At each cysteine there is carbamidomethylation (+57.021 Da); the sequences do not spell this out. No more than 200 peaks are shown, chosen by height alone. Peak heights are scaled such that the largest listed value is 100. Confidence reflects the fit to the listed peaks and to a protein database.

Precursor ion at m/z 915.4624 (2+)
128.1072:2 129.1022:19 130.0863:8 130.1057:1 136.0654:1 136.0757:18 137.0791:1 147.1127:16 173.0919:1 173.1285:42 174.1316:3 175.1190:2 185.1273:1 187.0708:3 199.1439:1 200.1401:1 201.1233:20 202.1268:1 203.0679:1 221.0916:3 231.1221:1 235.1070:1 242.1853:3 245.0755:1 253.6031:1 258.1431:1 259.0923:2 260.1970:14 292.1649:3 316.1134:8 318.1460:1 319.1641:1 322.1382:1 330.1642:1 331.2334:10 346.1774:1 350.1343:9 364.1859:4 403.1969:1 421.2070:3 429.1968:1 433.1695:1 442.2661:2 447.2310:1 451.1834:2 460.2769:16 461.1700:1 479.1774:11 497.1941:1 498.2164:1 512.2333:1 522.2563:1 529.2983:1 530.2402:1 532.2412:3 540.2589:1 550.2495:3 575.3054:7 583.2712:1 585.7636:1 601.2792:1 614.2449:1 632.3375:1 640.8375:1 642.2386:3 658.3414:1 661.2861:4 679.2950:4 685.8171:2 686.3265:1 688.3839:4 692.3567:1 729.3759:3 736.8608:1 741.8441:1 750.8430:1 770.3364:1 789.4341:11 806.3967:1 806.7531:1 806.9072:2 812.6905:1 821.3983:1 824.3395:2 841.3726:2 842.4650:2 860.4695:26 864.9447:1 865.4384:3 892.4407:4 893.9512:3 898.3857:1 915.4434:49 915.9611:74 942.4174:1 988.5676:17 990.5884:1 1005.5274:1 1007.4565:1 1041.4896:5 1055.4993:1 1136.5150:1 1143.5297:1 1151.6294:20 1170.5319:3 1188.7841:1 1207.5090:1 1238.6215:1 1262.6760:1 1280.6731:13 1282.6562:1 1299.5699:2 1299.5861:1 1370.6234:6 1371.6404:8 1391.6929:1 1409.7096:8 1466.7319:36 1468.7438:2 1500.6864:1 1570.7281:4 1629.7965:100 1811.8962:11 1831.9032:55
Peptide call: TVYGEEYKATLDEALK [99%]
Formula: C82H128N18O29; Calculated mass: 1828.9095 Da; Bond coverage: 15 of 15; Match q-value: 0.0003; Observed mass: 1828.910 Da
Explained peaks: 1629.7965: y14, 173.1285: a2, 1466.7319: y13, 860.4695: y8, 1151.6294: y10, 201.1233: b2, 129.1022: y1-H2O, 136.0757: imm Y, 988.5676: y9, 147.1127: y1, 460.2769: y4, 260.1970: y2, 1280.6731: y11, 479.1774: int(YGEE), 789.4341: y7, 331.2334: y3, 350.1343: int(YGE), 130.0863: y1-NH3, 1409.7096: y12, 316.1134: int(GEE), 575.3054: y5, 1041.4896: b9, 688.3839: y6, 364.1859: b3, 1570.7281: b14, 661.2861: b6-H2O, 679.2950: b6, 221.0916: int(YG), 421.2070: b4, 174.1316: a2 iso1, 550.2495: b5, 292.1649: int(YK), 532.2412: b5-H2O, 187.0708: int(GE), 242.1853: y2-H2O, 442.2661: y4-H2O, 824.3395: b7-H2O, 259.0923: int(EE), 842.4650: y8-H2O, 685.8171: b12++, 202.1268: b2 iso1, 245.0755: int(DE), 806.3967: y14-H2O++, 522.2563: a5, 330.1642: int(TLD), 403.1969: b4-H2O, 864.9447: y15++, 1262.6760: y11-H2O, 173.0919: int(AT), 429.1968: int(LDEA), 130.1057: y1-H2O iso1, 640.8375: y11++, 137.0791: imm Y iso1, 1391.6929: y12-H2O, 741.8441: b13-NH3++, 200.1401: int(KA), 185.1273: int(AL), 346.1774: b3-H2O

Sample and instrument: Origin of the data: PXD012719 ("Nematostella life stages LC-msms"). Organism(s): Nematostella vectensis. Digestion was done with trypsin. The mass spectrometer was Q Exactive. Fragment peaks have been charge-reduced to 1+ wherever their charge could be determined.